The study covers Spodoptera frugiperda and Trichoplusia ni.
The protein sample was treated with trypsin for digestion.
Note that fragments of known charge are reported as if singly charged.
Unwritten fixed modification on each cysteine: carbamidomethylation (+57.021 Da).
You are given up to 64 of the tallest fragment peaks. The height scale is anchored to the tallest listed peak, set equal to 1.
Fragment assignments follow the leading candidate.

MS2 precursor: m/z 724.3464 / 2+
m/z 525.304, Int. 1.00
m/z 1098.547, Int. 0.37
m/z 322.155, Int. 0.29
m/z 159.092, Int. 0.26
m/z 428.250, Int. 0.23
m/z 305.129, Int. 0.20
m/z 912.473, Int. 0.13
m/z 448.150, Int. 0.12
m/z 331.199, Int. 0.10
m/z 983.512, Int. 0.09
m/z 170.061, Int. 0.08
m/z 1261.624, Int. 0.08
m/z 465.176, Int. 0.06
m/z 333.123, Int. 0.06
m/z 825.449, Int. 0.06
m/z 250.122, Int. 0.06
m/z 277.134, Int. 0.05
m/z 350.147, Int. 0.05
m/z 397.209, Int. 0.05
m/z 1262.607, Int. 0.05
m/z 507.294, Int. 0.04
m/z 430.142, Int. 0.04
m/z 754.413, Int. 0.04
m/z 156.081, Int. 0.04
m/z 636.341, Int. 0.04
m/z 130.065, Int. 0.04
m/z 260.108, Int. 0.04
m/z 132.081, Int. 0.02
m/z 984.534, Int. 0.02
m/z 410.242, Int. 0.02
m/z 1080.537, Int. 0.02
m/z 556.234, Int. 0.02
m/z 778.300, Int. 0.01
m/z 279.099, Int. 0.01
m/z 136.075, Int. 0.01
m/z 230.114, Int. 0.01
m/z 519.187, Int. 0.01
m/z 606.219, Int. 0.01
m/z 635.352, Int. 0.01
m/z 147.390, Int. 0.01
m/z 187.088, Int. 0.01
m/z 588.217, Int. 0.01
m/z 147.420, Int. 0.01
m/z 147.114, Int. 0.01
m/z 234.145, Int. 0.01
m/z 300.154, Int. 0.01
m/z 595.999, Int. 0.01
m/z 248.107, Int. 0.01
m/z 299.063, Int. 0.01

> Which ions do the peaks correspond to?
y1 147.114, y2 234.145, y3 331.199, y4 428.250, y5 525.304, y7 754.413, y8 825.449, y9 912.473, y10 983.512, y11 1098.547, y12 1261.624, b2 350.147, b3 465.176, y4-H2O 410.242, y5-H2O 507.294, y6-H2O 635.352, y6-NH3 636.341, y11-H2O 1080.537, a2 322.155, internal TQ 230.114, internal YD 279.099, imm(Y) 136.075, imm(W) 159.092

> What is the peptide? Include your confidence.
WYDASATQPPPSK
Reliability: firm, 99%

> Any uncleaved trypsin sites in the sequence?
Zero missed sites.

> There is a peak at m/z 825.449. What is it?
The signal at m/z 825.449 corresponds to y8, namely the last 8 residues (ATQPPPSK), charge 1+.

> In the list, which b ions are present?
b2 and b3.

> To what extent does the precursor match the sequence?
Error +0.2 ppm vs. calculated m/z 724.3462.